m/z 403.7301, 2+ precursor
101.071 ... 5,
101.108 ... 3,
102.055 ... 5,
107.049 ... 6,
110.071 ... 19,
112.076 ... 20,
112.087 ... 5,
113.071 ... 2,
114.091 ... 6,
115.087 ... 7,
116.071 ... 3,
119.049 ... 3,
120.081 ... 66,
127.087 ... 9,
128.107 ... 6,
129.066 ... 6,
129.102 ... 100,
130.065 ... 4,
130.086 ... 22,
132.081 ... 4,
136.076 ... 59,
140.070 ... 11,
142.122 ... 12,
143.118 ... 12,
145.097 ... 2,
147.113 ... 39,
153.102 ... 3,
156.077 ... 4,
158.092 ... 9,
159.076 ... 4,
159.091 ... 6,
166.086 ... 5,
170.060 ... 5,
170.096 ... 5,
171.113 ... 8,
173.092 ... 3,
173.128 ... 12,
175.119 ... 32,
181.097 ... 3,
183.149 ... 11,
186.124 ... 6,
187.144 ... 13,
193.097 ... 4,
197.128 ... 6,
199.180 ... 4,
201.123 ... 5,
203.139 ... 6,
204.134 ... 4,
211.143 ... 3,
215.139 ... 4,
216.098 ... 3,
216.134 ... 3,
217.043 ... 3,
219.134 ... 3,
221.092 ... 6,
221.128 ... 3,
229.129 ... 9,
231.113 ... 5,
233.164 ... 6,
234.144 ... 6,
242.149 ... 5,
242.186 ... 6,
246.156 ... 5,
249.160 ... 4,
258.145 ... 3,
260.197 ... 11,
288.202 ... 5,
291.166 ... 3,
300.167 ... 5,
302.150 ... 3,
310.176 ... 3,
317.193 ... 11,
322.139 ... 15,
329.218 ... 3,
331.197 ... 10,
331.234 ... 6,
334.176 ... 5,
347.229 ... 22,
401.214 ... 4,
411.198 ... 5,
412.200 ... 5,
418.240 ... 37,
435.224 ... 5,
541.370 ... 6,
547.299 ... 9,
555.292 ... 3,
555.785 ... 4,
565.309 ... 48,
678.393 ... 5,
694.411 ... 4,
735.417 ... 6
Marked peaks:
101.071 a(2)
112.087 Imm-R-NH3
120.081 Imm-F
129.066 b(2)
158.092 y(1)-NH3
175.119 y(1)
229.129 y(2)-NH3
242.149 b(3)
246.156 y(2)
300.167 y(3)-NH3
317.193 y(3)
401.214 y(4)-NH3
418.240 y(4)
547.299 y(5)-H2O
565.309 y(5)
678.393 y(6)
735.417 y(7)
Proposed peptide: AGLFTAAR (confidence 0.99)
Modifications: none; Chemical formula: C36H59N11O10; Theoretical neutral mass: 805.4446 Da; Precursor error: +1.3 ppm; Matched intensity: 29%; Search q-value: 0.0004; Species: Equus caballus; Precursor neutral mass: 805.446 Da

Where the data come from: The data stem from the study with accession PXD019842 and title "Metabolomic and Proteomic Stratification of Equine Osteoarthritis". The sample was sourced from Equus caballus. Experimental condition: material: synovial fluid; extract: ProteoMiner depleted. The digestion used trypsin. The experiment used Q Exactive as its mass spectrometer.